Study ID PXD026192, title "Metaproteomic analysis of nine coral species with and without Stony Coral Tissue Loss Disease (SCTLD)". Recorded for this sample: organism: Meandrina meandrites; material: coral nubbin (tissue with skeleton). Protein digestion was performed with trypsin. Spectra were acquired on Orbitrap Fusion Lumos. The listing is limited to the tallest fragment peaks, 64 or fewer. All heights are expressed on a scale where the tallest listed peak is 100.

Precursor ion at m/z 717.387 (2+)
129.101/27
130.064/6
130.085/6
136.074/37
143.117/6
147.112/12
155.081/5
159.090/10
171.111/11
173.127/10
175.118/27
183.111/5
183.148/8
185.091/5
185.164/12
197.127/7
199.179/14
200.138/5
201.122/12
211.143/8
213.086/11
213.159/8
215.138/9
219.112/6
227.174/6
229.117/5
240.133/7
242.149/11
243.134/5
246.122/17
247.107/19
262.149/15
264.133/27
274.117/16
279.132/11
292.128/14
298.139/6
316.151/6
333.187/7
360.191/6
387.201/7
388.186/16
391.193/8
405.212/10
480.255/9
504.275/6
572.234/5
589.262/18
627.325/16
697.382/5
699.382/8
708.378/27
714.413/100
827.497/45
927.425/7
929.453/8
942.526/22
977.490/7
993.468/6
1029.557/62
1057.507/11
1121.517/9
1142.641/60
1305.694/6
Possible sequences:
1) QYLSDIPLIESR, probability 99%
Calculated mass: 1432.7562 Da
Explained intensity: 67%
Bond coverage: 10 of 11
Neutral mass: 1432.759 Da
Residues the ladder does not order: P7-L8
Peaks accounted for:
y6	714.413
y9	1029.557
y10	1142.641
y7	827.497
imm Y	136.074
a2	264.133
y1	175.118
p-H2O(2+)	708.378
y8	942.526
b5-H2O	589.262
b3-NH3	388.186
b2-H2O	274.117
y2	262.149
b2	292.128
int(LI-CO)	199.179
int(LS)	201.122
b3	405.212
int(LS-CO)	173.127
int(IE-CO)	215.138
y3	391.193
int(IP)	211.143
int(IP-CO)	183.148
b3-H2O	387.201
int(LI)	227.174
int(LSD-H2O)	298.139
int(LSD)	316.151
y4	504.275
y11	1305.694
y6-NH3	697.382
int(DI)	229.117
int(LS-H2O)	183.111
int(IE)	243.134